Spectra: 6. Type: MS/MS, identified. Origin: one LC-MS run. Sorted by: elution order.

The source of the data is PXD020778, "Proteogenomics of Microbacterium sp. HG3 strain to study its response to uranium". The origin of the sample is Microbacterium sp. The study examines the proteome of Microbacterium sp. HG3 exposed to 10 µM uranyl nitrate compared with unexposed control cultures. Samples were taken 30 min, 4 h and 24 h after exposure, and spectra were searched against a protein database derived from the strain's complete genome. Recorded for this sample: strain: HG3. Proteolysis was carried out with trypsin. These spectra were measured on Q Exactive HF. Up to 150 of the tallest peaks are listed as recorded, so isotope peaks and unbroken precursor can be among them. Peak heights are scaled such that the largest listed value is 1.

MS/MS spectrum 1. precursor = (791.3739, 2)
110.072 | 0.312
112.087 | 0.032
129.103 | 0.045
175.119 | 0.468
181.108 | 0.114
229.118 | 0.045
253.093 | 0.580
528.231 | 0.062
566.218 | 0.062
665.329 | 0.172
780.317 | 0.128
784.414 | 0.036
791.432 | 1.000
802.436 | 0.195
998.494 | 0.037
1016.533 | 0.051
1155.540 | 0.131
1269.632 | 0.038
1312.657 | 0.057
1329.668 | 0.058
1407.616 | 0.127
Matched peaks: 175.119 y1 | 802.436 y6 | 1016.533 y8 | 1329.668 y11 | 665.329 y11²⁺ | 253.093 b2 | 566.218 b5 | 780.317 b7 | 1407.616 b12 | 784.414 y6-H2O | 528.231 internal-PTDVD | 110.072 H immonium | 112.087 R-NH3 immonium
Sequence: HDPTDVDWLGRDR
P(correct): 90%
Calculated monoisotopic mass: 1580.7332 Da
Bonds covered: 4 of 12
Residues whose order the peaks leave open: H1-D2, P3-D5, V6-D7, W8-D12

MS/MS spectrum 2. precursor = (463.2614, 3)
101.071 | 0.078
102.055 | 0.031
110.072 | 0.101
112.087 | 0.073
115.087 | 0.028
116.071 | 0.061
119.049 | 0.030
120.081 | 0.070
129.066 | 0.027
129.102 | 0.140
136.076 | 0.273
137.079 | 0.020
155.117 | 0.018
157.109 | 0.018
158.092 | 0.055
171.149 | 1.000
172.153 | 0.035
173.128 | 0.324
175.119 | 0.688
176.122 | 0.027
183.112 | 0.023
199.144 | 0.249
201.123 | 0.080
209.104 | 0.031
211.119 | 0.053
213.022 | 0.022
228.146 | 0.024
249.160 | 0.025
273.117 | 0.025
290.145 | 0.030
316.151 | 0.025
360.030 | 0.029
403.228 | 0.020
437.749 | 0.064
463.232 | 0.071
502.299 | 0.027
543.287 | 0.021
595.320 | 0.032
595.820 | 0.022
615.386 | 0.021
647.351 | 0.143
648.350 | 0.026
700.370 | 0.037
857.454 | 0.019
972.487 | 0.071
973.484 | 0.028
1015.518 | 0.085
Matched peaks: 175.119 y1 | 290.145 y2 | 647.351 y5 | 437.749 y7²⁺ | 595.320 y10²⁺ | 199.144 b2 | 157.109 y1-H2O | 158.092 y1-NH3 | 273.117 y2-NH3 | 972.487 y8-NH3 | 171.149 a2 | 173.128 internal-VT-CO | 183.112 internal-VT-H2O | 201.123 internal-VT | 228.146 internal-AR | 316.151 internal-TVD | 112.087 R-NH3 immonium | 120.081 F immonium | 172.153 a2+i | 176.122 y1+i | 595.820 y10²⁺+i | 648.350 y5+i | 973.484 y8-NH3+i
Sequence: VVTVDARPLFDR
P(correct): 90%
Calculated monoisotopic mass: 1386.7619 Da
Bonds covered: 5 of 11
Residues whose order the peaks leave open: T3-D5, A6-R7, P8-F10

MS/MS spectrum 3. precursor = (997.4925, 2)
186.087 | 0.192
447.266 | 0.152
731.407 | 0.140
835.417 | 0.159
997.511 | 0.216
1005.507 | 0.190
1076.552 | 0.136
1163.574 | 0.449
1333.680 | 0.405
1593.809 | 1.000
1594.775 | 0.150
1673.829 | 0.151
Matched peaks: 447.266 y4 | 1005.507 y9 | 1076.552 y10 | 1163.574 y11 | 1333.680 y13 | 1593.809 y15 | 186.087 b2
Sequence: ANNTPYGLSAGIWSDKGSR
P(correct): 90%
Calculated monoisotopic mass: 1992.9654 Da
Bonds covered: 7 of 18
Residues whose order the peaks leave open: A1-N2, N3-T4, P5-Y6, G7-L8, G11-D15, K16-R19

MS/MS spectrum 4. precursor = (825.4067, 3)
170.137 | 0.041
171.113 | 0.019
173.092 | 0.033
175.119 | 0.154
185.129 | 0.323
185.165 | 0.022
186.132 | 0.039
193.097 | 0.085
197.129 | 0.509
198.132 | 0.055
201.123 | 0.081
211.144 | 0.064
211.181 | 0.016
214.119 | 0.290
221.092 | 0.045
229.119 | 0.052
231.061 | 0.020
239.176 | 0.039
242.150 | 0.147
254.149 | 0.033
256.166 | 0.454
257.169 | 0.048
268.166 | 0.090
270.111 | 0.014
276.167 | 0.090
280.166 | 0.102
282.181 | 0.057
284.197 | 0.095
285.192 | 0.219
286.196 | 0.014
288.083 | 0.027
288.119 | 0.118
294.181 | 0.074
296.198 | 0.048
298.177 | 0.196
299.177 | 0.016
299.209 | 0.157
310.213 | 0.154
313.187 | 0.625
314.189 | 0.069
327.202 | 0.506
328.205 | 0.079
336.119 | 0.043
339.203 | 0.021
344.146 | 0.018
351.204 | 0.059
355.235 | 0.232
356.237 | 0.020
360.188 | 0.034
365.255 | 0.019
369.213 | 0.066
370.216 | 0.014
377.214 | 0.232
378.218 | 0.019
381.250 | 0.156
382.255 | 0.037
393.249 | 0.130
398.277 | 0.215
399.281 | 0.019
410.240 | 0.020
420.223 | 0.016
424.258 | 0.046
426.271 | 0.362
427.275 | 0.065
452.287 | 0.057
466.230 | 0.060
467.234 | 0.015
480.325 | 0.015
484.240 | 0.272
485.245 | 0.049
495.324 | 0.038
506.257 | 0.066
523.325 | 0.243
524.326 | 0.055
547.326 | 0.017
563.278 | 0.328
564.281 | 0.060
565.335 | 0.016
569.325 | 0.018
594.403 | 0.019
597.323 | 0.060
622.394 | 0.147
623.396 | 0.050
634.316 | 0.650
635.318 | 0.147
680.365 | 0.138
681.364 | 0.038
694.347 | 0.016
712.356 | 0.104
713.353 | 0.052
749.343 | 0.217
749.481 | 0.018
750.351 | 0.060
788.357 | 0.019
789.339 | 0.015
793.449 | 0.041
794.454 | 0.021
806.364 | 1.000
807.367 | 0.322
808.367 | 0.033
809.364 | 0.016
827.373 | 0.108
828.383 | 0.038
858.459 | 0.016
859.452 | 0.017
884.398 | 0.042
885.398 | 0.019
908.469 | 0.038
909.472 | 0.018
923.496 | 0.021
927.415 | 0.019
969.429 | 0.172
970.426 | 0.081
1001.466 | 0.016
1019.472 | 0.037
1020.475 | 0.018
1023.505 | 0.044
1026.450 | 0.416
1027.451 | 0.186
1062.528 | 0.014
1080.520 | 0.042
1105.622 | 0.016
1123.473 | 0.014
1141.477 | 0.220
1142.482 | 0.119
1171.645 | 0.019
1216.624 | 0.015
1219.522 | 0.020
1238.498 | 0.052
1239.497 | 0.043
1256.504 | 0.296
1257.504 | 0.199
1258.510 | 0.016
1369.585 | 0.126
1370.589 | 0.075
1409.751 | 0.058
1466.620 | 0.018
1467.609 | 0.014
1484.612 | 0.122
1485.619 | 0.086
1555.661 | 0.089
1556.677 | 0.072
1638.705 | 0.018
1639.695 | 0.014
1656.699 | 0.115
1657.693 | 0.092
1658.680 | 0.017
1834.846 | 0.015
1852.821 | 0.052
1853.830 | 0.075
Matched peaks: 175.119 y1 | 276.167 y2 | 377.214 y3 | 506.257 y4 | 563.278 y5 | 634.316 y6 | 749.343 y7 | 806.364 y8 | 969.429 y9 | 1026.450 y10 | 1141.477 y11 | 1256.504 y12 | 1369.585 y13 | 1484.612 y14 | 1555.661 y15 | 1656.699 y16 | 1852.821 y18 | 185.129 b2 | 256.166 b3 | 327.202 b4 | 426.271 b5 | 523.325 b6 | 622.394 b7 | 1105.622 b12 | 360.188 y3-NH3 | 788.357 y8-H2O | 789.339 y8-NH3 | 1123.473 y11-H2O | 1238.498 y12-H2O | 299.209 a4 | 398.277 a5 | 171.113 internal-AV | 173.092 internal-TA | 193.097 internal-GY-CO | 197.129 internal-VP | 201.123 internal-VT | 214.119 internal-AAA | 221.092 internal-GY | 229.119 internal-DL | 231.061 internal-DD | 242.150 internal-AAV | 268.166 internal-AVP | 270.111 internal-TAD-H2O | 280.166 internal-PVT-H2O | 288.083 internal-DDG | 288.119 internal-TAD | 294.181 internal-PVP | 296.198 internal-VPV | 298.177 internal-PVT | 313.187 internal-AAAV | 336.119 internal-DGY | 339.203 internal-AAVP | 344.146 internal-DLD | 369.213 internal-PVTA | 393.249 internal-VPVP | 484.240 internal-PVTAD | 565.335 internal-PVPVTA | 597.323 internal-PVTADL | 186.132 b2+i | 198.132 internal-VP+i | 257.169 b3+i | 314.189 internal-AAAV+i | 328.205 b4+i | 370.216 internal-PVTA+i | 378.218 y3+i | 399.281 a5+i | 427.275 b5+i | 485.245 internal-PVTAD+i | 524.326 b6+i | 564.281 y5+i | 623.396 b7+i | 635.318 y6+i | 750.351 y7+i | 807.367 y8+i | 808.367 y8+2i | 809.364 y8+3i | 970.426 y9+i | 1027.451 y10+i | 1142.482 y11+i | 1239.497 y12-H2O+i | 1257.504 y12+i | 1258.510 y12+2i | 1370.589 y13+i | 1485.619 y14+i | 1556.677 y15+i | 1657.693 y16+i | 1853.830 y18+i
Sequence: IAAAVPVPVTADLDDGYGDAGETTR
P(correct): 99%
Calculated monoisotopic mass: 2473.1973 Da
Bonds covered: 22 of 24
Residues whose order the peaks leave open: I1-A2, P8-V9

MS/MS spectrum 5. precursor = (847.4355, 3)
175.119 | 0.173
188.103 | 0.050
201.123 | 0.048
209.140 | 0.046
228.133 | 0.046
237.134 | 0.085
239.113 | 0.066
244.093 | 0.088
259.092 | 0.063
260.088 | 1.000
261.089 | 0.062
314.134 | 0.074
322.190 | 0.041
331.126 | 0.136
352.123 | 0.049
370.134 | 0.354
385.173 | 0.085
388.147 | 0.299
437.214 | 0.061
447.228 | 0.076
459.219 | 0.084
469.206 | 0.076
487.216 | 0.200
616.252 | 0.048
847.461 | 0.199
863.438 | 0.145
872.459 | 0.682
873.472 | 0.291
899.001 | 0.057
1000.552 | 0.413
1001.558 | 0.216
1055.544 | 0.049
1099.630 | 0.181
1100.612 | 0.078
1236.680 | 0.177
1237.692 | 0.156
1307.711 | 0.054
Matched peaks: 175.119 y1 | 447.228 y4 | 872.459 y8 | 1000.552 y9 | 1099.630 y10 | 1236.680 y11 | 1307.711 y12 | 260.088 b3 | 331.126 b4 | 388.147 b5 | 487.216 b6 | 616.252 b7 | 370.134 b5-H2O | 469.206 b6-H2O | 459.219 a6 | 209.140 internal-HV-CO | 228.133 internal-AGV | 237.134 internal-HV | 244.093 internal-GDA | 259.092 internal-EE | 322.190 internal-LAH | 437.214 internal-DLAH | 261.089 b3+i | 1001.558 y9+i | 1237.692 y11+i
Sequence: SGDAGVEEFLDLAHVKPNTLGNTR
P(correct): 90%
Calculated monoisotopic mass: 2539.2667 Da
Bonds covered: 12 of 23
Residues whose order the peaks leave open: S1-D3, E8-L12, P17-L20, G21-T23

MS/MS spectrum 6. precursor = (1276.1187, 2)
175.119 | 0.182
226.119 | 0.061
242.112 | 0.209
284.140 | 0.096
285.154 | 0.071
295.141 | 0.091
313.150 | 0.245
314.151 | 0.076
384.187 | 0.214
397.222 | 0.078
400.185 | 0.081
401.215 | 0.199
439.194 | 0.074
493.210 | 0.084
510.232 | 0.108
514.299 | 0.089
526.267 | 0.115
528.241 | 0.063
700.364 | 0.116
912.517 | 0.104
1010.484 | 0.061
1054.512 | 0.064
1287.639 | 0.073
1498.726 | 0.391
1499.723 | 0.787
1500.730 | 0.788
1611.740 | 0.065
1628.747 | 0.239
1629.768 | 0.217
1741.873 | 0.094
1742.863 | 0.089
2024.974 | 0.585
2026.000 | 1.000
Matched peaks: 175.119 y1 | 401.215 y3 | 514.299 y4 | 700.364 y6 | 912.517 y8 | 1498.726 y13 | 242.112 b3 | 313.150 b4 | 400.185 b5 | 528.241 b6 | 384.187 y3-NH3 | 295.141 b4-H2O | 510.232 b6-H2O | 226.119 internal-GPA | 397.222 internal-PWL | 526.267 internal-PWLE | 314.151 b4+i
Sequence: SGPASQPWLEPDVC(cam)DVIGELPER
P(correct): 90%
Calculated monoisotopic mass: 2550.2061 Da
Bonds covered: 10 of 22
Residues whose order the peaks leave open: S1-P3, P7-E10, P11-D15, V16-I17, G18-E19, P21-E22